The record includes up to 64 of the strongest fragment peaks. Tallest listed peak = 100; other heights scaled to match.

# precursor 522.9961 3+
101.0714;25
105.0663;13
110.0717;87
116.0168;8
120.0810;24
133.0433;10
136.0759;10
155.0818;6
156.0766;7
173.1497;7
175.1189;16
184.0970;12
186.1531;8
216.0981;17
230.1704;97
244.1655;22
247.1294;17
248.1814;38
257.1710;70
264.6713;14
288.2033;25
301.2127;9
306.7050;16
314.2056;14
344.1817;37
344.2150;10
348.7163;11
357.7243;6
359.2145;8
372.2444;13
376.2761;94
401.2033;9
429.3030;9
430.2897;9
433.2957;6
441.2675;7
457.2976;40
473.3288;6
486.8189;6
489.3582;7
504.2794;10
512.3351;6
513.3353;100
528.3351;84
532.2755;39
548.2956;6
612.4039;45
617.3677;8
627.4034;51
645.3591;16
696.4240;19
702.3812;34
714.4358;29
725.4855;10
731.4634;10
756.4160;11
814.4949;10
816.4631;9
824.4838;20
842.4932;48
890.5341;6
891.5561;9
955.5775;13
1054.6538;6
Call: (tmt)-NLAVSQIVHK(tmt)
Estimated probability: 99%
Elemental formula: C65[13C]8H125N17[15N]2O18; Monoisotopic mass: 1565.9659 Da; Share of listed intensity explained: 62%; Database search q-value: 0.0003; Neutral mass: 1565.966 Da
Labelled peaks: 101.0714 [Q immonium], 110.0717 [H immonium], 216.0981 [int(SQ)], 230.1704 [tag ion], 257.1710 [y_2++], 306.7050 [y_3++], 344.2150 [b_1], 376.2761 [y_1], 429.3030 [a_2], 457.2976 [b_2], 513.3353 [y_2], 528.3351 [b_3], 612.4039 [y_3], 627.4034 [b_4], 696.4240 [b_5-H2O], 714.4358 [b_5], 725.4855 [y_4], 814.4949 [a_6], 824.4838 [b_6-H2O], 842.4932 [b_6], 955.5775 [b_7], 1054.6538 [b_8]

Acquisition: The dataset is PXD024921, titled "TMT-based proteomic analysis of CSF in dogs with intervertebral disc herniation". Species of origin: Canis lupus familiaris. The sample: material: cerebrospinal fluid; multiplexed groups: intervertebral disc herniation and healthy control, with pooled internal standard. Proteins were subjected to digestion with trypsin. Recorded on Q Exactive Plus.